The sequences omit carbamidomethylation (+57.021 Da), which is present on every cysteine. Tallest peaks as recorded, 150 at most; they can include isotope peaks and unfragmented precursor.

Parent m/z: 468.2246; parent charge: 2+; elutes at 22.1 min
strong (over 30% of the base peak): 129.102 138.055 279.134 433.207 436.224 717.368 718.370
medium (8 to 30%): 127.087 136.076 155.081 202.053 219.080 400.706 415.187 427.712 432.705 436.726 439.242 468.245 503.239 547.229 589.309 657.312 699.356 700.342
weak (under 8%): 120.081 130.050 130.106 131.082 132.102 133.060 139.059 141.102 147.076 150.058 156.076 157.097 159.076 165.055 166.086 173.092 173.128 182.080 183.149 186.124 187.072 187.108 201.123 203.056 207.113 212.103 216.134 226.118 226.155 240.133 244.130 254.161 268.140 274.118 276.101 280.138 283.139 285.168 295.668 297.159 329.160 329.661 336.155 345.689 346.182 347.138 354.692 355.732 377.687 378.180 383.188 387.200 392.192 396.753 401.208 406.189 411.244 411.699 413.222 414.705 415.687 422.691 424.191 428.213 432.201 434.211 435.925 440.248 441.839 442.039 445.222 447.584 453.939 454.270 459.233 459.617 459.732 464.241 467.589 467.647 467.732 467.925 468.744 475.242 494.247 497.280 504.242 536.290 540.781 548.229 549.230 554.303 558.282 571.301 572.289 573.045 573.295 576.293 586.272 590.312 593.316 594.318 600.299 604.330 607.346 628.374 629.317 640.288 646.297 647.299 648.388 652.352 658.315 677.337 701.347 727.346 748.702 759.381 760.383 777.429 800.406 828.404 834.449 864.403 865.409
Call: AM[+15.9949]QRPGPY
How sure: 99%
Molecular formula: C40H62N12O12S | Calculated monoisotopic mass: 934.4331 Da | Share of listed intensity explained: 55% | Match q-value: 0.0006 | Measured neutral mass: 934.435 Da | Specificity: one end was not made by the enzyme | Order not fixed by the main ion series: none
Marked peaks: 136.08 imm(Y) | 155.08 b2-CH4SO | 182.08 y1 | 219.08 b2 | 254.16 int(RP) | 276.10 int(M[+15.9949]Q) | 279.13 y2 | 280.14 y2 13C | 283.14 b3-CH4SO | 285.17 int(QR) | 329.16 b6++ | 329.66 b6++ 13C | 336.16 y3 | 347.14 b3 | 377.69 b7++ | 400.71 y7-CH4SO++ | 401.21 y7-CH4SO++ 13C | 424.19 y7-NH3++ | 432.20 int(M[+15.9949]QR) | 432.71 y7++ | 433.21 y4 | 434.21 y4 13C | 436.22 prec-CH4SO++ | 436.73 prec-CH4SO++ 13C | 439.24 b4-CH4SO | 440.25 b4-CH4SO 13C | 475.24 a4 | 503.24 b4 | 504.24 b4 13C | 536.29 b5-CH4SO | 589.31 y5 | 590.31 y5 13C | 593.32 b6-CH4SO | 594.32 b6-CH4SO 13C | 629.32 a6 | 640.29 b6-NH3 | 657.31 b6 | 658.32 b6 13C | 700.34 y6-NH3 | 701.35 y6-NH3 13C | 717.37 y6 | 718.37 y6 13C | 800.41 y7-CH4SO | 864.40 y7 | 865.41 y7 13C

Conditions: The sample was taken from Homo sapiens. Experimental condition: strain: HEK 293T; extract: chymotrypsin digest. Enzyme: chymotrypsin. Spectra were acquired by HCD fragmentation; the instrument was Q Exactive.